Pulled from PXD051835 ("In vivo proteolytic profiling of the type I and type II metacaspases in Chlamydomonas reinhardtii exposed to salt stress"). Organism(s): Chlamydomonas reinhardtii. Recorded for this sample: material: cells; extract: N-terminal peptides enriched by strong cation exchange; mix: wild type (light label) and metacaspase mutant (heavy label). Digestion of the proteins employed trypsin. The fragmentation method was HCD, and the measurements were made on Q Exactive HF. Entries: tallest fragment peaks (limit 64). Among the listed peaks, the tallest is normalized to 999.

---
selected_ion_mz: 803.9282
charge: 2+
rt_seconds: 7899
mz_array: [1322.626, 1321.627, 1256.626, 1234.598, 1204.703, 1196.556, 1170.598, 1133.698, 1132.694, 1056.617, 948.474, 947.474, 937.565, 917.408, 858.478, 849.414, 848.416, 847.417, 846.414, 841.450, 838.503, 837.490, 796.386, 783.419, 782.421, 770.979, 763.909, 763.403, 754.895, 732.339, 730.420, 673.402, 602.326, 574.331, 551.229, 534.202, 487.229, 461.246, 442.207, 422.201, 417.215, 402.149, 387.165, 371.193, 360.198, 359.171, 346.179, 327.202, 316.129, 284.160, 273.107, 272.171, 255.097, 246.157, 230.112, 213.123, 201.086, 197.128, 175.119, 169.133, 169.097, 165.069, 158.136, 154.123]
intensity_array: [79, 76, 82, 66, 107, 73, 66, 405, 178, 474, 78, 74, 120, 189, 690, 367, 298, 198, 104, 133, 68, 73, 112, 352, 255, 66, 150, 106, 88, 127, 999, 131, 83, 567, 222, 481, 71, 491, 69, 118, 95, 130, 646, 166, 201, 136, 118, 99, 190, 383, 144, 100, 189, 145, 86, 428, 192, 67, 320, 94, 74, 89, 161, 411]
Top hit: QGFAM[+15.9949]K[+70.0419]QGVLTNAR (very likely)
Monoisotopic mass: 1605.8297 Da
Mass error: +7.5 ppm
Matched intensity: 48%
Backbone bonds with an ion: 10 of 13
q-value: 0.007
Source protein: 40S ribosomal protein S6 (CHLRE_09g400650v5, A8J1G8)
Protein positions: 59-72
Taxon: Chlamydomonas reinhardtii
Measured neutral mass: 1605.842 Da
Ion assignments:
- y1, 175.12
- y2, 246.16
- b3-NH3, 316.13
- int. K[+70.0419]Q, 327.20
- int. M[+15.9949]K[+70.0419], 346.18
- y3, 360.20
- b4-NH3, 387.17
- int. AM[+15.9949]K[+70.0419], 417.22
- y4, 461.25
- b5-CH4SO, 487.23
- b5-NH3, 534.20
- b5, 551.23
- y5, 574.33
- y10++, 602.33
- y6, 673.40
- y7, 730.42
- b6-NH3, 732.34
- y8-NH3, 841.45
- y8, 858.48
- y9, 1056.62